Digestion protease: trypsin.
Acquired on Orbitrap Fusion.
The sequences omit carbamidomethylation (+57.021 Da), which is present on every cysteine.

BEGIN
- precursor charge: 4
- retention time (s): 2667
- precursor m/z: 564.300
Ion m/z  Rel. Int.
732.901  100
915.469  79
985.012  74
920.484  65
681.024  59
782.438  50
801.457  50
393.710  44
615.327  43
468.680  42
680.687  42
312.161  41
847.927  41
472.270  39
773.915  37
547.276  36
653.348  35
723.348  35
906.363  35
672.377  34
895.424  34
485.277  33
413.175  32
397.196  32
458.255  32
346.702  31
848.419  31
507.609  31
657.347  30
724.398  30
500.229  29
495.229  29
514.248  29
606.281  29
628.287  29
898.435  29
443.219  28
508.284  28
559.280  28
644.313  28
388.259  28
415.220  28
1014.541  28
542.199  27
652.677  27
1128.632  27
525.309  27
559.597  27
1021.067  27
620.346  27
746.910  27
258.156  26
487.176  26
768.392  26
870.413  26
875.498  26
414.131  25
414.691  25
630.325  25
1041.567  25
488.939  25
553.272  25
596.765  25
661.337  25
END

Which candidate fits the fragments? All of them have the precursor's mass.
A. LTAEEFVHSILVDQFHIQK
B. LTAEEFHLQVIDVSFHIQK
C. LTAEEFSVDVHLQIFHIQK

Answer: A (LTAEEFVHSILVDQFHIQK). The b and y ion matches total 12 for A, 9 for B and 8 for C.

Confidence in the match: 99%
Fragment ions: 388.259 [y3+ +IQK]; 525.309 [y4+ +H]; 672.377 [y5+ +F]; 915.469 [y7+ +DQ]; 1014.541 [y8+ +V]; 732.901 [y12++]; 488.939 [y12+++]; 782.438 [y13++ +V]; 920.484 [y15++ +EF]; 985.012 [y16++ +E]; 680.687 [y17+++ +A]; 415.220 [b4+]; 508.284 [y4-NH3+]; 898.435 [y7-NH3+]; 724.398 [y12-NH3++]; 773.915 [y13-NH3++]; 681.024 [y17+++ iso1]